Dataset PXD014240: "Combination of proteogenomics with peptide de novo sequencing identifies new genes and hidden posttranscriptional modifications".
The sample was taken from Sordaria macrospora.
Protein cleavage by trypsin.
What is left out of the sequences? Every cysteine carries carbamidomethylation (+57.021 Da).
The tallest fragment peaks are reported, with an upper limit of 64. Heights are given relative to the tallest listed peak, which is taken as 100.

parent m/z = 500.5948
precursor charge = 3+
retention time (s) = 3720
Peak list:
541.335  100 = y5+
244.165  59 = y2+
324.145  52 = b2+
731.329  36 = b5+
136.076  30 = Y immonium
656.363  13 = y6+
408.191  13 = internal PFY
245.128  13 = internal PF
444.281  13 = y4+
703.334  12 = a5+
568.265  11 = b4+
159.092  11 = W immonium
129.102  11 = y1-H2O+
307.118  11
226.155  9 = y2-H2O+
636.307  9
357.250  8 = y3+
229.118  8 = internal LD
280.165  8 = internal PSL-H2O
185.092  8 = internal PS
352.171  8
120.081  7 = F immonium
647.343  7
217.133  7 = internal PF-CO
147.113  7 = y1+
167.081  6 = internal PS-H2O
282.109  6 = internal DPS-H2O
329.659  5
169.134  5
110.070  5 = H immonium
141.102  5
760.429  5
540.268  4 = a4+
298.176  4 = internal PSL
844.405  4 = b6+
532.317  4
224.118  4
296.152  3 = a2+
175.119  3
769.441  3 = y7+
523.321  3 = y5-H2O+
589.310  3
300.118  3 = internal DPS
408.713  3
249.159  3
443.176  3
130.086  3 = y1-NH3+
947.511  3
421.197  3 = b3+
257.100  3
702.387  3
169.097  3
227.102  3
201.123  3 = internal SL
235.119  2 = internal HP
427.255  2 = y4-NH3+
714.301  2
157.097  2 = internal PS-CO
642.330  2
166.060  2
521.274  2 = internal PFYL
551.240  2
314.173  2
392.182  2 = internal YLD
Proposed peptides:
1. WHPFYLDPSLPK, 0.99
Modified residues: none; Chemical formula: C75H102N16O17; Monoisotopic mass: 1498.7609 Da; Error: +1.1 ppm; Explained intensity: 83%; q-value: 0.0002; Precursor neutral mass: 1498.763 Da; Termini: one end was not made by the enzyme